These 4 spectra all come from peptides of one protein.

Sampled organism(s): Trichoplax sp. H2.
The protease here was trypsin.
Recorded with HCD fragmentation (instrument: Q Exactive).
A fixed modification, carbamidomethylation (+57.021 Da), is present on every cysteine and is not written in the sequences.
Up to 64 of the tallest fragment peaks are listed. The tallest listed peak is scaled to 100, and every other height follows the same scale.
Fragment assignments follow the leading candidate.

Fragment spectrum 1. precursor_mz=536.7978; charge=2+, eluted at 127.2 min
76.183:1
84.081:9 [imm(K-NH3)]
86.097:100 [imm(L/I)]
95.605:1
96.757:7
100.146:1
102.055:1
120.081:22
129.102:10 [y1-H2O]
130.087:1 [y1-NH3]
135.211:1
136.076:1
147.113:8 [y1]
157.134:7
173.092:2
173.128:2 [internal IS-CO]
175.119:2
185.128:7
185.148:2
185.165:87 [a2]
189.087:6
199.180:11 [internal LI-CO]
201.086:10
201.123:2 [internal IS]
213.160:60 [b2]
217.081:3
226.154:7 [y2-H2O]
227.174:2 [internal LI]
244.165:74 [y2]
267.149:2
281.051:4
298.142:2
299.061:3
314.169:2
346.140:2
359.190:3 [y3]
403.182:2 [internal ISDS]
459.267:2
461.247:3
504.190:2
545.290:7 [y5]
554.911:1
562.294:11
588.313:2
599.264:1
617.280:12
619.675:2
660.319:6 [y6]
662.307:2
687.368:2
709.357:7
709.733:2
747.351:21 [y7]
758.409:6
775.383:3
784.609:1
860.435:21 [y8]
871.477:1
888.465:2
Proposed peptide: VLISDSVDPK
Posterior probability: 0.99
Apparently also in the isolation window: AEIAVEGLNR (2+, m/z 536.29): 175.119 -> y1, 201.086 -> b2, 314.169 -> b3, 459.267 -> y4, 588.313 -> y5, 758.409 -> y7

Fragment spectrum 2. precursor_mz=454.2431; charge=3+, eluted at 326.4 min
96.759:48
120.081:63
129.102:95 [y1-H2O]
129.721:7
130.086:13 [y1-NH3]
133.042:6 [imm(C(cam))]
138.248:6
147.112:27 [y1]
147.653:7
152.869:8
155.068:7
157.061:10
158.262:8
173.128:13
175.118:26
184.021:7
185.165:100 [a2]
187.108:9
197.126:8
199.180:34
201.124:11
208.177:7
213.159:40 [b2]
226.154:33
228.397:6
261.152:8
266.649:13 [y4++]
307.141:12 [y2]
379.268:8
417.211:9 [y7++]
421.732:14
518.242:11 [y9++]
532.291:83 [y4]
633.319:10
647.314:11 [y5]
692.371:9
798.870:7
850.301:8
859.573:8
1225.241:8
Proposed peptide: VLISDSVDPKCK
Posterior probability: 0.99

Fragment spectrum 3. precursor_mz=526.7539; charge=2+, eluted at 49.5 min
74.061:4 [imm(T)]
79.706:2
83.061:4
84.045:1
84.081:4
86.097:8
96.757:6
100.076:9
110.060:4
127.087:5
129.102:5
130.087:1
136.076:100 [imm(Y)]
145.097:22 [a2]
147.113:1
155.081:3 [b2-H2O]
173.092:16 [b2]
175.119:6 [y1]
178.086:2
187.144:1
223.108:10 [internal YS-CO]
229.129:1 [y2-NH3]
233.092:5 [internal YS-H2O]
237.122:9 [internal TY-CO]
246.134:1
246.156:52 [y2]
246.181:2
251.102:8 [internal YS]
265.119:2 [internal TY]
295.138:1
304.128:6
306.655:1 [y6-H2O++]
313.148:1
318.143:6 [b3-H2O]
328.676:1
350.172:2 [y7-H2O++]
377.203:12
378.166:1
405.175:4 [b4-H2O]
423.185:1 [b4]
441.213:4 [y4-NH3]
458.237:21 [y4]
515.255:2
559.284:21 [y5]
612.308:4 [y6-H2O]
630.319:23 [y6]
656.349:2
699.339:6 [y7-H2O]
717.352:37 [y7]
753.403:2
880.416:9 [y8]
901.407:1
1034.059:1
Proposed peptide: ATYSATPDAR
Posterior probability: 0.99

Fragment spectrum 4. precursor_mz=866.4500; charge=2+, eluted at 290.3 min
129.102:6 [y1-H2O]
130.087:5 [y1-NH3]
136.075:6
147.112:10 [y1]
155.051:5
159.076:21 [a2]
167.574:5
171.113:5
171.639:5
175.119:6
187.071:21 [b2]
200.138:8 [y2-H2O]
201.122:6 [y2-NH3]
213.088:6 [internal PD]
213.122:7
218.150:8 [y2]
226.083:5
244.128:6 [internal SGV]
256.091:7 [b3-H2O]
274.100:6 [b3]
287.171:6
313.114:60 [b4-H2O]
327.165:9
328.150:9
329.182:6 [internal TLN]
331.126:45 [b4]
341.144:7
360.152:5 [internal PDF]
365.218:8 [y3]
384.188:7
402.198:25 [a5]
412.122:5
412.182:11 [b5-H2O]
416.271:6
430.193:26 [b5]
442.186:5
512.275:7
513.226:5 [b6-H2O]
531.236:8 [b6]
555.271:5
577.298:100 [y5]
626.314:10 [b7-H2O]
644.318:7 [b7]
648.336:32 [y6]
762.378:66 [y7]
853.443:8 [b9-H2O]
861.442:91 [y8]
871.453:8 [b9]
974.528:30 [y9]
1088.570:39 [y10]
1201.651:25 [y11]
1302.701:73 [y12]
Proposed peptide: DASGVTLNLVNAPDFAK
Posterior probability: 0.99

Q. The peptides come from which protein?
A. D-3-phosphoglycerate dehydrogenase (TRIADDRAFT_37449, B3RTC6, Trichoplax adhaerens).

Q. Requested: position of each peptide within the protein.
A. VLISDSVDPK (7-16), VLISDSVDPKCK (7-18), DASGVTLNLVNAPDFAK (381-397), ATYSATPDAR (405-414).

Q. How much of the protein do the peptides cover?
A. Out of 520 residues, 39; that is 8%.